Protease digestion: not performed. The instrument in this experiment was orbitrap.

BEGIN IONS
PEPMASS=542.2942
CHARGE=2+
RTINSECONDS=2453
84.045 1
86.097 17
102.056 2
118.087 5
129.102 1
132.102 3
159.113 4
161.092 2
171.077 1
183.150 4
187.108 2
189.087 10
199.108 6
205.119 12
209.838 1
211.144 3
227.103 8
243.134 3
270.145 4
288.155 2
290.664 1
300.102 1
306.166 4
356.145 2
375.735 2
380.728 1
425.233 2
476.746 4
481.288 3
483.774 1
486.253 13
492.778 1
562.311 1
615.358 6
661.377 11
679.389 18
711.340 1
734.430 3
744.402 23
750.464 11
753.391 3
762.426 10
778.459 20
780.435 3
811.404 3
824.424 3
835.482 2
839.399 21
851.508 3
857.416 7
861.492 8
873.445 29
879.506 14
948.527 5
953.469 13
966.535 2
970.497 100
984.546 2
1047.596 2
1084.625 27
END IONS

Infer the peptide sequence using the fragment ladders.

The precursor's neutral mass is 1082.574 Da, given m/z 542.2942 and charge 2+.

From the C-terminus, the y series, with water plus one proton (19.018) as its origin:
y1 132.102: +113.084 = L/I
y(n) 615.358: +483.256 = residues not identified by this step
y(n) 744.402: +129.044 = E
y(n) 873.445: +129.043 = E
y(n) 970.497: +97.052 = P
Last y ion to MH+: 113.08 = L/I

In the b series, reading runs from the N-terminus and begins at a proton (1.007):
b2 211.144: +210.137 = a gap, perhaps L/I + P
b(n) 753.391: +542.247 = residues not identified by this step
b(n) 824.424: +71.033 = A
Delta (MH+ - H2O - last b): 241.15 = a gap, perhaps L/I + Q

b 753.391 plus y 615.358 differs from the neutral mass plus two protons by 284.16 = a gap, perhaps Q + R
b 824.424 plus y 132.102 differs from the neutral mass plus two protons by 128.06 = Q

So far the sequence reads LPEE[gap 284.16]AQL, with masses in place of the unread parts. Read L as L or I.

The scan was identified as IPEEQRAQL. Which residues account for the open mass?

QR weighs 284.160, for the gap of 284.16.
Its calculated mass is 1082.572 Da, and the precursor gives 1082.574.

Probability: 0.99
Assigned peaks: 132.102 y1, 615.358 y5, 744.402 y6, 873.445 y7, 970.497 y8, 211.144 b2, 753.391 b6, 824.424 b7, 476.746 b8^2+, 243.134 y2-NH3, 953.469 y8-NH3, 183.150 a2, 199.108 internal PE-CO, 227.103 internal PE, 356.145 internal PEE, 711.340 internal PEEQRA, 84.045 E-H2O immonium, 86.097 L/I immonium, 102.056 E immonium
Looks chimeric with: VPRQPTVTSV (2+, m/z 542.31): 118.087 y1, 205.119 y2, 306.166 y3, 481.288 b4, 679.389 b6, 778.459 b7, 879.506 b8, 966.535 b9, 984.546 y9